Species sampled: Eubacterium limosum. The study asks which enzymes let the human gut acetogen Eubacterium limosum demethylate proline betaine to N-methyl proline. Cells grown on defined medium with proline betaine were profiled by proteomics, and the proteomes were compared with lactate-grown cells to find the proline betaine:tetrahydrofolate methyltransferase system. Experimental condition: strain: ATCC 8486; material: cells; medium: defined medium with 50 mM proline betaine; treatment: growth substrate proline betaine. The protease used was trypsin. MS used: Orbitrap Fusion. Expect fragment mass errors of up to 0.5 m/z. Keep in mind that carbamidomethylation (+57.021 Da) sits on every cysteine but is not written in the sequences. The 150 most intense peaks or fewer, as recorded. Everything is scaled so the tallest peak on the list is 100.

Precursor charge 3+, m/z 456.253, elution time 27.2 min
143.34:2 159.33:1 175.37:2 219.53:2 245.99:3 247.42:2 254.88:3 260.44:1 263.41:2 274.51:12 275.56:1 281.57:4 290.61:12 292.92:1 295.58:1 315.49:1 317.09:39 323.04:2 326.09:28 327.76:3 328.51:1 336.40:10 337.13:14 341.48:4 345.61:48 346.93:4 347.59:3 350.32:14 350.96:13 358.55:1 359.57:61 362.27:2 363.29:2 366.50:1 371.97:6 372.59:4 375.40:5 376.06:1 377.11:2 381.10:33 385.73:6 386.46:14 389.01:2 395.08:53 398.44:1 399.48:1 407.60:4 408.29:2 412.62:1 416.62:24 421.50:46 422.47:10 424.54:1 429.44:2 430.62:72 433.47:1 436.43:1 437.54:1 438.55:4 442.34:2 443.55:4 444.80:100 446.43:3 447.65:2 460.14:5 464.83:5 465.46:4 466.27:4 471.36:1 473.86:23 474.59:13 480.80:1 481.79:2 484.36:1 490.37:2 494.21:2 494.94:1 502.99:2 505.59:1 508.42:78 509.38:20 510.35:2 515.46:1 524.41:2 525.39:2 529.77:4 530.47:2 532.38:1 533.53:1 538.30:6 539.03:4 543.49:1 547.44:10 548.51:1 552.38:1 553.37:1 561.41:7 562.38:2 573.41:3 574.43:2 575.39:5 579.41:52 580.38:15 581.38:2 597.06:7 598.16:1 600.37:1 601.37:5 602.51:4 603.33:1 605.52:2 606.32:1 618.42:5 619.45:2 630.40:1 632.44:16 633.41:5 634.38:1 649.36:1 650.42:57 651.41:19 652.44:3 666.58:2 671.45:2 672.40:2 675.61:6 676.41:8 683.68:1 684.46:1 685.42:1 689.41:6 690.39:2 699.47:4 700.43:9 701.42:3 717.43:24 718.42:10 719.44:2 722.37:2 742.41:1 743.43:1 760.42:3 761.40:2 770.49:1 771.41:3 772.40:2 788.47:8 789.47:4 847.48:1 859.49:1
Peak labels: y4+ = 508.42, y5+ +A = 579.41, y6+ +A = 650.42, y6++ = 326.09, y7++ +V = 375.40, b5+ = 618.42, b6+ +V = 717.43, b6++ = 359.57, b7+ +A = 788.47, b7++ = 395.08, b8++ +A = 430.62, b9++ +S = 473.86, y4-H2O+ = 490.37, y5-H2O+ = 561.41, y6-H2O+ = 632.44, b5-NH3+ = 601.37, b6-H2O+ = 699.47, b6-NH3+ = 700.43, b6-H2O++ = 350.32, y3+ or b8-H2O++ = 421.50, y4+ isotope = 509.38, y5-H2O+ isotope = 562.38, y5+ isotope = 580.38, b5+ isotope = 619.45, y6+ isotope = 651.41, b6-NH3+ isotope = 701.42, b6+ isotope = 718.42, b7+ isotope = 789.47
Proposed sequence: QKVDFVAASFVR (0.99)
Modified residues: none; Molecular formula: C63H99N17O17; Cleavages seen: 5 of 11; Measured neutral mass: 1365.737 Da; Order not fixed by the main ion series: Q1-F5, F10-R12